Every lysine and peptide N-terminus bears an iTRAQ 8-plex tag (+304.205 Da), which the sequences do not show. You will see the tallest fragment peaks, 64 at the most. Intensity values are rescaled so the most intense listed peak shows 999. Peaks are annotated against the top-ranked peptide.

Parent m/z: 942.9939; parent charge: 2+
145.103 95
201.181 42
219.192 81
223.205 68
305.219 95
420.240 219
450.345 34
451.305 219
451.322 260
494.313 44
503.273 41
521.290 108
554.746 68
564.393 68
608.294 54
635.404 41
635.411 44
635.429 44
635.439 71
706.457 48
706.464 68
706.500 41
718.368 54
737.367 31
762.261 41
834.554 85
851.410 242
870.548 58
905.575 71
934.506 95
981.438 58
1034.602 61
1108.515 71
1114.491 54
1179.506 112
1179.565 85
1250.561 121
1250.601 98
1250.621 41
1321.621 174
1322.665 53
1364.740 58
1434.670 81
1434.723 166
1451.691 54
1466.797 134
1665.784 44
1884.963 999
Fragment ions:
mz,ion
451.322,y1 +K
564.393,y2 +I
635.439,y3 +A
706.464,y4 +A
905.575,y7 +AGA
1034.602,y8 +E
1364.740,y11 +SQD
420.240,b1 +D
521.290,b2 +T
851.410,b5 +SQD
1108.515,b8 +EAG
1179.565,b9 +A
1250.561,b10 +A
1321.621,b11 +A
1434.723,b12 +I
503.273,b2-H2O
718.368,b4-H2O
934.506,precursor-NH3++
Proposed peptide: DTSQDEAGAAAIK [0.99]
Mods: only the fixed ones; Mass error: -16.8 ppm; Share of listed intensity explained: 41%; Backbone bonds with an ion: 9 of 12; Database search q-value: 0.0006; Source protein: HP domain-containing protein (Ahy_A04g020442, A0A445DHP5); Species: Arachis hypogaea

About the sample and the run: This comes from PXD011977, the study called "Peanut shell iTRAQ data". Taxon: Arachis hypogaea. Sample details: run type: fraction series; material: shell; extract: high-pH reversed-phase peptide fraction; itraq channels: mixed treatment conditions. Digestion enzyme: trypsin. The instrument was TripleTOF 5600.